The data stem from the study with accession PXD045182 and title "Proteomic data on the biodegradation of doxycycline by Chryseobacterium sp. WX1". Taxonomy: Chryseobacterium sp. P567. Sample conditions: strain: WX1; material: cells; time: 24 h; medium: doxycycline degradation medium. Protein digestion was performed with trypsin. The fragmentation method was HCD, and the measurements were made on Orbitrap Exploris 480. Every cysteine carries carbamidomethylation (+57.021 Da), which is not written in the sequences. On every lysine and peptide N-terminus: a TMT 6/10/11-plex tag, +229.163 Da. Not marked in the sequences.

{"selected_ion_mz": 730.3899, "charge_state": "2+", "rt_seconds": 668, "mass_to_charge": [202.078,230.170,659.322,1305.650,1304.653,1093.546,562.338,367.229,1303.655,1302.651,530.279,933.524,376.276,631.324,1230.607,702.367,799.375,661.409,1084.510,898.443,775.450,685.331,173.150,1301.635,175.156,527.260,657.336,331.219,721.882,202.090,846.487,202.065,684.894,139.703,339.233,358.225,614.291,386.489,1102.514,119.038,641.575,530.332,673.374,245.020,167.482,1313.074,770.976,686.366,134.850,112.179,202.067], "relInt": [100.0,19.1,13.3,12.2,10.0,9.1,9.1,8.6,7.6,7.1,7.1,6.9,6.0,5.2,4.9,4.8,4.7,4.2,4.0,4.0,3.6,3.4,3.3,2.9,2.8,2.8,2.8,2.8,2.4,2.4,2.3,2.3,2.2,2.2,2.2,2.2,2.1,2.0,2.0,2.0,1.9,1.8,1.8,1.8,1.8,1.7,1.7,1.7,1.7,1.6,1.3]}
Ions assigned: {"y1": 376.276, "y3": 562.338, "y4": 661.409, "y5": 775.450, "y6": 846.487, "y7": 933.524, "y8": 1093.546, "b1": 367.229, "b2": 527.260, "b3": 614.291, "b4": 685.331, "b5": 799.375, "b6": 898.443, "b8": 1084.510, "a1": 339.233, "a4": 657.336, "precursor-NH3++": 721.882, "whole tag": 230.170}
Peptide: HCSANVGEK [firm, 99%]
PTMs: only the fixed ones
Elemental formula: C55[13C]8H104N16[15N]2O19S
Calculated monoisotopic mass: 1458.7655 Da
Cleavages seen: 7 of 8
Protein match: Phosphoenolpyruvate carboxykinase (ATP) (pckA, A0A1Z3W7W2)
Protein positions: 227-235
Specificity: one end was not made by the enzyme
Residues whose order the peaks leave open: G7-E8